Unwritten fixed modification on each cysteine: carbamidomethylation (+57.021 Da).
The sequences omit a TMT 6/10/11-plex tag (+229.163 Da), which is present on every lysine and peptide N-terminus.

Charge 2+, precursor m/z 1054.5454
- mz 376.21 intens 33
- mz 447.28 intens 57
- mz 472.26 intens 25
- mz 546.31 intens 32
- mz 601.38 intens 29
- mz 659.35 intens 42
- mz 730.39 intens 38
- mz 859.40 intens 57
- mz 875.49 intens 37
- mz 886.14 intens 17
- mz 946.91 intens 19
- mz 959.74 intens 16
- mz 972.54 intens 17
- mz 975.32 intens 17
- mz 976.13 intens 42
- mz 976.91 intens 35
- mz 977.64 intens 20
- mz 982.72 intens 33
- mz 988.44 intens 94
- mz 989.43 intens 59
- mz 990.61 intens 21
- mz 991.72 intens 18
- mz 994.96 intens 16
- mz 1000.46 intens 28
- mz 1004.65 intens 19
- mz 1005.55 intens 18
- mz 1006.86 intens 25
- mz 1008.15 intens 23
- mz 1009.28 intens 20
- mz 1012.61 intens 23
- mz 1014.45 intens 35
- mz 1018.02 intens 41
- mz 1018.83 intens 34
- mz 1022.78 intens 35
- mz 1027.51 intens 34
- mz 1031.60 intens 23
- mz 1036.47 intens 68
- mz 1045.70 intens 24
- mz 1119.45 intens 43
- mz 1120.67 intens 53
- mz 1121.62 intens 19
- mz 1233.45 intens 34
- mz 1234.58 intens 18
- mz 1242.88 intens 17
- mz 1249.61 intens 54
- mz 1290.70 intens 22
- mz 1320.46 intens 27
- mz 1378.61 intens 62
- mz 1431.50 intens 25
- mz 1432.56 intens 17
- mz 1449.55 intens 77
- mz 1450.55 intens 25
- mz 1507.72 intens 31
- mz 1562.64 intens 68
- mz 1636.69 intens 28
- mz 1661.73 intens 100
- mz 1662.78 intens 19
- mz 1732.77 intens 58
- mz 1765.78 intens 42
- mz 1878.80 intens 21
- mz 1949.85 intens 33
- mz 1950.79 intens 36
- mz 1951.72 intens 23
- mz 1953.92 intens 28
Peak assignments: 376.21 y1 +K | 447.28 y2 +A | 546.31 y3 +V | 659.35 y4 +L | 875.49 y6 +SE | 1120.67 y8 +MN | 1249.61 y9 +E | 1378.61 y10 +E | 1507.72 y11 +E | 1636.69 y12 +E | 1765.78 y13 +E | 472.26 b2 +LE | 601.38 b3 +E | 730.39 b4 +E | 859.40 b5 +E | 988.44 b6 +E | 1119.45 b7 +M | 1233.45 b8 +N | 1320.46 b9 +S | 1449.55 b10 +E | 1562.64 b11 +L | 1661.73 b12 +V | 1732.77 b13 +A | 972.54 y7-NH3 | 1431.50 b10-H2O | 1045.70 precursor-H2O++ | 1121.62 y8 13C | 1234.58 b8 13C | 1450.55 b10 13C | 1662.78 b12 13C
Candidates:
1. LEEEEEMNSELVAK (0.99)
Modifications: only the fixed ones
Chemical formula: C84[13C]8H152N18[15N]2O33S
Share of listed intensity explained: 58%
Bonds covered: 13 of 13
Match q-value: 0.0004
Source protein: Myosin, heavy polypeptide 13, skeletal muscle (Myh13, B1AR69)
Position in protein: 930-943
Residues whose order the peaks leave open: none

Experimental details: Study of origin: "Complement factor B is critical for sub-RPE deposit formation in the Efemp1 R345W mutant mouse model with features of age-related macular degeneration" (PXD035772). Taxonomy: Mus musculus. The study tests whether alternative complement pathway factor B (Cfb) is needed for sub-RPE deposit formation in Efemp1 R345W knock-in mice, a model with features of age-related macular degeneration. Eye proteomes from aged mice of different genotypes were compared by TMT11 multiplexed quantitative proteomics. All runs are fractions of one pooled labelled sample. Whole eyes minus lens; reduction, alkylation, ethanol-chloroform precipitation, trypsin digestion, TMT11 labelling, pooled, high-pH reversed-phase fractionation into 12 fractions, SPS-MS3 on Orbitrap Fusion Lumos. The digest was prepared with trypsin. MS instrument: Orbitrap Fusion Lumos | fragmentation: CID. Fragments were measured at unit resolution, so match them within 0.5 m/z.